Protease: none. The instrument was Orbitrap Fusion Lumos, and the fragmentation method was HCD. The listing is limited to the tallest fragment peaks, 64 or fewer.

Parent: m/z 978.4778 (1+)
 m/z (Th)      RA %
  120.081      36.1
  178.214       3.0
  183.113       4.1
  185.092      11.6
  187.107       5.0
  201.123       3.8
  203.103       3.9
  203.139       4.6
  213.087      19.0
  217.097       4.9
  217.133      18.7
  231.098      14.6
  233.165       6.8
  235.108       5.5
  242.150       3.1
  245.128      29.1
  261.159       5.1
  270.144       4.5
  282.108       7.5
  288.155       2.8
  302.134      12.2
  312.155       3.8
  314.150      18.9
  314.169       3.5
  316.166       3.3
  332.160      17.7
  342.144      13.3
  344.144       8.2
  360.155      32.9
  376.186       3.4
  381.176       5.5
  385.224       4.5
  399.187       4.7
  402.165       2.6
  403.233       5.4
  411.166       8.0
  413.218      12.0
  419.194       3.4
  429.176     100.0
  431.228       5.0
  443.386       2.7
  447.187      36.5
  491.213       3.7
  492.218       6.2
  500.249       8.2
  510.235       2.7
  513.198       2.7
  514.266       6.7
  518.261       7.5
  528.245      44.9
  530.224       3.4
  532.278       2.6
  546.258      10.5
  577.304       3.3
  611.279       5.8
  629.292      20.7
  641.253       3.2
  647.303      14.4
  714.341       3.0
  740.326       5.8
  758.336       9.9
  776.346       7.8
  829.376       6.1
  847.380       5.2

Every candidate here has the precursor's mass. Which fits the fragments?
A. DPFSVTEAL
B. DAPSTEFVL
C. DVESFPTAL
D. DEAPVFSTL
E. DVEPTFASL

Answer: A
For the b and y ions, the match counts are 8 for A, 1 for B, 4 for C, 1 for D and 2 for E.

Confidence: 99%
Identified fragments: Imm-F 120.08 | int. VT-H2O 183.11 | a2+ 185.09 | int. SV 187.11 | int. VT 201.12 | int. TE-CO 203.10 | y2+ 203.14 | b2+ 213.09 | int. FS-H2O 217.10 | int. PF-CO 217.13 | int. TE 231.10 | int. FS 235.11 | int. PF 245.13 | int. SVT-H2O 270.14 | int. SVT 288.16 | int. TEA 302.13 | y3-H2O+ 314.17 | a3+ 332.16 | b3+ 360.16 | a4+ 419.19 | b4-H2O+ 429.18 | int. PFSV 431.23 | b4+ 447.19 | a5+ 518.26 | b5-H2O+ 528.25 | int. PFSVT 532.28 | b5+ 546.26 | b6-H2O+ 629.29 | b6+ 647.30 | b7-H2O+ 758.34 | b7+ 776.35 | b8-H2O+ 829.38 | b8+ 847.38